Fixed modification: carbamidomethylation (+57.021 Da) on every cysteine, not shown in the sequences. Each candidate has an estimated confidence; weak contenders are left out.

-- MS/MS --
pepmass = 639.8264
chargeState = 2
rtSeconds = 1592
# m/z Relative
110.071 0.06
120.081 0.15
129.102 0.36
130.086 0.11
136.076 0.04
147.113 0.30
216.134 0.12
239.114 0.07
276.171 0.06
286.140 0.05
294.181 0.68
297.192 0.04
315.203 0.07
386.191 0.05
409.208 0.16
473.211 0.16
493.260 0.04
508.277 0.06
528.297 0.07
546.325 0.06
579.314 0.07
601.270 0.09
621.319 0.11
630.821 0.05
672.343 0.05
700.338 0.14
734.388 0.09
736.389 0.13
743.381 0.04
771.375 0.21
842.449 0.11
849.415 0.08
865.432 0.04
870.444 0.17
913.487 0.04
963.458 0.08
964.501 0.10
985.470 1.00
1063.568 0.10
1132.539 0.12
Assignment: SRNDQVAVDFK [0.99]
Modifications: none
Formula: C54H87N17O19
Calculated monoisotopic mass: 1277.6364 Da
Precursor error: +1.4 ppm
Backbone bonds with an ion: 7 of 10
Protein: Argininosuccinate lyase (argH, A0AA86DZ44)
Position in protein: 108-118
Order taken from the database: S1-D4
Peak annotations: y1 147.11, y2 294.18, y3 409.21, y4 508.28, y5 579.31, b4 473.21, b5 601.27, b6 700.34, b7 771.38, b7(2+) 386.19, b8 870.44, b9 985.47, b10 1132.54, y1-H2O 129.10, y1-NH3 130.09, y2-H2O 276.17, a6 672.34, a7 743.38, a8 842.45, precursor-H2O(2+) 630.82, internal AVD 286.14, imm F 120.08
Probably co-isolated: SKVVEPLYESK, 2+, precursor 639.85. Ions: b2 216.13, b3 315.20, y6 736.39, y7 865.43, y8 964.50, y9 1063.57

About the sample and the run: Organisms in this study: Sulfurospirillum multivorans and Sulfurospirillum cavolei NBRC 109482. Experimental condition: material: cells; extract: crude extract, short SDS gel cleanup. For digestion, trypsin was used. Data were collected with HCD fragmentation on Orbitrap Fusion.